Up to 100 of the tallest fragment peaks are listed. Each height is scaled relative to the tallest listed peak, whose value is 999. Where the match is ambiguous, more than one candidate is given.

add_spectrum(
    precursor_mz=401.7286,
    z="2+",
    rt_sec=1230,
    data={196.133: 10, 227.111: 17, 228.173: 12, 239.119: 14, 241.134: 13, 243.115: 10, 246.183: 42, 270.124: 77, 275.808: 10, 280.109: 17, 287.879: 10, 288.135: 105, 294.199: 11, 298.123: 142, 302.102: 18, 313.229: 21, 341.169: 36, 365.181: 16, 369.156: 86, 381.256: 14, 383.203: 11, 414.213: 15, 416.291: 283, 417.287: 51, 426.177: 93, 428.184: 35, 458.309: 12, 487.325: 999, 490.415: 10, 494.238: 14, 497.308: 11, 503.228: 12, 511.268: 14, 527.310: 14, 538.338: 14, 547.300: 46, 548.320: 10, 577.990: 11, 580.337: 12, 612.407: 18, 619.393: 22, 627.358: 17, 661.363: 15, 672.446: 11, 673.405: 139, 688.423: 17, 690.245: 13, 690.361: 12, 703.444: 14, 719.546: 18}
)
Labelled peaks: 228.173 = y2-H2O | 246.183 = y2 | 288.135 = a2 | 298.123 = b2-H2O | 369.156 = b3-H2O | 416.291 = y4 | 426.177 = b4-H2O | 487.325 = y5 | 673.405 = y6
Best hit: EWAGLVK 99%
Chemical formula: C38H59N9O10
Mass error: +5.2 ppm
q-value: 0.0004
Neutral mass: 801.443 Da

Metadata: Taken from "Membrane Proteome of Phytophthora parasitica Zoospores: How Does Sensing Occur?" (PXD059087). Derived from Phytophthora nicotianae. The digesting enzyme was trypsin. Source instrument: timsTOF Pro.